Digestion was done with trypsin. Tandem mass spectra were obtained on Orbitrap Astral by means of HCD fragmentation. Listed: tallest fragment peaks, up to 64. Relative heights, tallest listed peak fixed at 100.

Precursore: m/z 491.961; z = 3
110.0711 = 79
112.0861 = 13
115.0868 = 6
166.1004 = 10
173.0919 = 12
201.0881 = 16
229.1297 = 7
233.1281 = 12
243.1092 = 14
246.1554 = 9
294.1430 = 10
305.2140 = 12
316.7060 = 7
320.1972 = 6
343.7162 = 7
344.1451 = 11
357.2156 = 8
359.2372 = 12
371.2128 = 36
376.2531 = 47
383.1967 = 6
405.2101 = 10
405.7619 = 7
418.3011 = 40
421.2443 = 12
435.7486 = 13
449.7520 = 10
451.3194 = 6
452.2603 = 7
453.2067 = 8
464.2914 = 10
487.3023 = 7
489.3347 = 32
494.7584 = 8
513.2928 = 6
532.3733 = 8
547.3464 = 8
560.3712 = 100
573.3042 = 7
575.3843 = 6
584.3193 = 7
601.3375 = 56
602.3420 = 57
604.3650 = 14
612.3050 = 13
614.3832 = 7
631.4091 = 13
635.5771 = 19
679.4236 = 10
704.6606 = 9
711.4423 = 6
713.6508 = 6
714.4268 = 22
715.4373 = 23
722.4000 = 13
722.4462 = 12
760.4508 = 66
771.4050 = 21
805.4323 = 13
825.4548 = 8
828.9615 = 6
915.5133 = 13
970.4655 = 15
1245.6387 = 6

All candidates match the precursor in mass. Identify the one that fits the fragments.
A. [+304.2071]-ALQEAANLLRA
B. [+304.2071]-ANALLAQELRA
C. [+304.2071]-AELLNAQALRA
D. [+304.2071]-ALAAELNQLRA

Answer: D

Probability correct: 99%
Peak labels:
* 560.3712 = b_3
* 760.4508 = b_5
* 601.3375 = y_5
* 376.2531 = b_1
* 489.3347 = b_2
* 714.4268 = y_6
* 631.4091 = b_4
* 112.0861 = immonium R-NH3
* 359.2372 = y_3
* 305.2140 = cleaved tag
* 246.1554 = y_2
* 532.3733 = a_3
* 825.4548 = y_7-H2O
* 487.3023 = y_4
* 584.3193 = y_5-NH3
* 229.1297 = y_2-NH3